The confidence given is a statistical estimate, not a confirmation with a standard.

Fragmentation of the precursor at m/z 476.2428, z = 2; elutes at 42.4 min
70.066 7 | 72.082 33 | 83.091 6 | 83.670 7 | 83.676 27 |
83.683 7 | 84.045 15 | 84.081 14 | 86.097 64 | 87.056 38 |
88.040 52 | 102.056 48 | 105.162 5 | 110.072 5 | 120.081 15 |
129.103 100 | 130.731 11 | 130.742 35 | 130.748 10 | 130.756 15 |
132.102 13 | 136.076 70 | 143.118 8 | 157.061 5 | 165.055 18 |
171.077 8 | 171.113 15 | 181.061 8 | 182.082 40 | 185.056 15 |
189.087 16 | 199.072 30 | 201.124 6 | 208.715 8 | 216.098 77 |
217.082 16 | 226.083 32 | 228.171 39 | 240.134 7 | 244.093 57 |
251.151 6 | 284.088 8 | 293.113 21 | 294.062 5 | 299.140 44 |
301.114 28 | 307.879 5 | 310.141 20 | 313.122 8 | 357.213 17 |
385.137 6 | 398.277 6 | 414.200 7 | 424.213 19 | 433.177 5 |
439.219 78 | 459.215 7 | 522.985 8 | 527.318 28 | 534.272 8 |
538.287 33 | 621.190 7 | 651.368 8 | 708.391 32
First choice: NEGLVKEY
P(correct): 0.99
Also possible: n/a
Elemental formula: C42H66N10O15; Calculated monoisotopic mass: 950.4709 Da; Precursor mass error: +0.1 ppm; Matched intensity: 56%; Cleavages seen: 5 of 7; Source protein: Testis-specific Y-encoded-like protein 4 (TSPYL4, Q9UJ04); Residues: 308-315; Organism: Homo sapiens
Ions assigned:
72.082	immonium V
84.045	immonium E-H2O
84.081	immonium K-NH3
86.097	immonium L/I
87.056	a1
102.056	immonium E
136.076	immonium Y
143.118	GL-CO internal
171.113	GL internal
182.082	y1
216.098	a2
226.083	b2-H2O
228.171	VK internal
244.093	b2
284.088	b3-NH3
293.113	y2-H2O
301.114	b3
357.213	VKE internal
398.277	GLVK internal
414.200	b4
439.219	y3
538.287	y4
651.368	y5
708.391	y6

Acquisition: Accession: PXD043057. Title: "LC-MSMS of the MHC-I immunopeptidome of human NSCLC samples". The biological source of the sample is Homo sapiens. Experimental condition: material: lung tumor tissue; clinical group: non-small cell lung carcinoma; extract: MHC class I immunoprecipitation (W6/32), eluted peptides. No protease was used to prepare these peptides. Note that the instrument was orbitrap.